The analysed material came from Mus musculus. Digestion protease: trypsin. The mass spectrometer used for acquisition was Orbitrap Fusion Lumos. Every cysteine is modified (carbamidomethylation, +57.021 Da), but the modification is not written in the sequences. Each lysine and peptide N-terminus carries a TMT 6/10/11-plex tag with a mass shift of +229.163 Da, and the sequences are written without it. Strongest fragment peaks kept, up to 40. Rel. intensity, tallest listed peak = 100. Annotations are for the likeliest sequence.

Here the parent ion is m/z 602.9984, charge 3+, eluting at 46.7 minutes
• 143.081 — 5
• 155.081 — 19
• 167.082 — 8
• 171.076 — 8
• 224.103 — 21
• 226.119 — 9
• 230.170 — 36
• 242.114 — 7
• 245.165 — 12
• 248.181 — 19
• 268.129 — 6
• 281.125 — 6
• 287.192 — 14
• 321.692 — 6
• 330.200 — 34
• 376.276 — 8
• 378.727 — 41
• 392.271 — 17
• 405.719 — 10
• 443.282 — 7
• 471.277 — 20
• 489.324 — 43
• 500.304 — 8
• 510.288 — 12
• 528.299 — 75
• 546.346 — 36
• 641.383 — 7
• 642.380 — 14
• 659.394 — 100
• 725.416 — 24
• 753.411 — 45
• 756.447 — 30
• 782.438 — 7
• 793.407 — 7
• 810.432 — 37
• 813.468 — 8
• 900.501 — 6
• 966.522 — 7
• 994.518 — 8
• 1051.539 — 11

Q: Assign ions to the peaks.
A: 143.081 = int(P[Oxidation]G-CO), 155.081 = int(GP), 171.076 = int(P[Oxidation]G), 224.103 = int(PSG-H2O), 226.119 = int(PQ), 230.170 = tag ion, 242.114 = int(PSG), 245.165 = y2(2+), 268.129 = int(GPP[Oxidation]), 287.192 = b1, 330.200 = y4(2+), 376.276 = y1, 378.727 = y5(2+), 443.282 = a3, 471.277 = b3, 489.324 = y2, 500.304 = a4, 510.288 = b4-H2O, 528.299 = b4, 546.346 = y3, 641.383 = y4-H2O, 659.394 = y4, 725.416 = a6, 753.411 = b6, 756.447 = y5, 782.438 = a7, 793.407 = b7-NH3, 810.432 = b7, 813.468 = y6, 900.501 = y7, 966.522 = a9, 994.518 = b9, 1051.539 = b10

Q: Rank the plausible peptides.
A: GPSGPQGPSGPP[Oxidation]GP[Oxidation]K, 0.90

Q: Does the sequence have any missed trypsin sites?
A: Count: 0.

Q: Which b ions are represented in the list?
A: b1, b3, b4, b6, b7, b9 and b10.

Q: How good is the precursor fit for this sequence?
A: The m/z should be 602.9965 in theory, so the error is +3.1 ppm.

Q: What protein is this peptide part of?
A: Collagen alpha-1(I) chain (Col1a1, P11087), residues 405 to 419.